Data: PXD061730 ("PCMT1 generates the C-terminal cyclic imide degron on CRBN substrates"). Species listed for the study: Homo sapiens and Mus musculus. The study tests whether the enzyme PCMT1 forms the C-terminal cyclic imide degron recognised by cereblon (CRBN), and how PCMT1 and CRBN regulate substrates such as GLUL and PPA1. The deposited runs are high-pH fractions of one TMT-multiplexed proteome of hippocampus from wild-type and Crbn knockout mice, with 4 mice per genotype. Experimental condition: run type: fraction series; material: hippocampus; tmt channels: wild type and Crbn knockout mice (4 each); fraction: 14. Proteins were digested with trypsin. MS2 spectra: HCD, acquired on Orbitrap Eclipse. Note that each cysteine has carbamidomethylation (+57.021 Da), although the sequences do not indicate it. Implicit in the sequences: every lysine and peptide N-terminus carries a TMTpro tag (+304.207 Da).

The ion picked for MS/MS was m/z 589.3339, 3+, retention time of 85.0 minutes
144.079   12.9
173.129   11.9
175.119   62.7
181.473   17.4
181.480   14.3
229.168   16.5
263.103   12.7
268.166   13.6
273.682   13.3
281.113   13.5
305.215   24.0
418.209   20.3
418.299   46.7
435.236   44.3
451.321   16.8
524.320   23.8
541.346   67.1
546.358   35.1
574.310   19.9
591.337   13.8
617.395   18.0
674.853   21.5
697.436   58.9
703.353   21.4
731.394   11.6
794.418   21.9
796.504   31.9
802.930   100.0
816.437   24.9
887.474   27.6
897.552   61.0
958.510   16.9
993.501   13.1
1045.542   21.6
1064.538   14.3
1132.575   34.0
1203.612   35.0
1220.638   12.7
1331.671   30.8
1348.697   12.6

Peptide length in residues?
A total of 13 residues.

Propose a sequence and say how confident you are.
LQASSAALERPYR (confidence 0.99)

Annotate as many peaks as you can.
mz,ion
175.119,y1
418.299,b1
435.236,y3
546.358,b2
1203.612,y11-NH3
1132.575,y10-NH3
1331.671,y12-NH3
887.474,y7-NH3
816.437,y6-NH3
305.215,intact tag
1045.542,y9-NH3
674.853,y12^2+
703.353,y5-NH3
418.209,y3-NH3
574.310,y4-NH3
617.395,b3
958.510,y8-NH3
591.337,y4
1220.638,y11
1348.697,y12

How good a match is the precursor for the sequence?
Theoretical m/z 589.3342; mass error -0.5 ppm.

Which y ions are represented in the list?
y1, y3, y4, y11 and y12.

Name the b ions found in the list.
b1, b2 and b3.